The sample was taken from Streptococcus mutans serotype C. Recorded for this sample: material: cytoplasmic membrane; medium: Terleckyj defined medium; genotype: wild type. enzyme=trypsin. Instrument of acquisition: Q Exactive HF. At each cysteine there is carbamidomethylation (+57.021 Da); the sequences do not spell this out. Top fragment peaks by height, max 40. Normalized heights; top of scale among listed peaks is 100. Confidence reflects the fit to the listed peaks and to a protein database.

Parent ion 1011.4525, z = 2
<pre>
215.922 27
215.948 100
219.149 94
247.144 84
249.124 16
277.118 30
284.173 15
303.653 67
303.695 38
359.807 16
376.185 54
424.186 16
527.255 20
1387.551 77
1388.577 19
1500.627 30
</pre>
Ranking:
* VFEFLDEEEIEDENHK: good, 90%
Mods: none; Molecular formula: C89H128N20O34; Error: +0.1 ppm; Intensity explained: 40%; Bonds covered: 4 of 15; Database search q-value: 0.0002; From protein: ABC transporter ATP-binding protein (IGS65_003580, A0AAX1K4F0); Location: 318-333; Residues the ladder does not order: V1-F2, F4-D12, E13-N14, H15-K16
Peak identities: a2+ = 219.149; b2+ = 247.144; y2+ = 284.173; b3+ = 376.185; int FEF = 424.186; y4+ = 527.255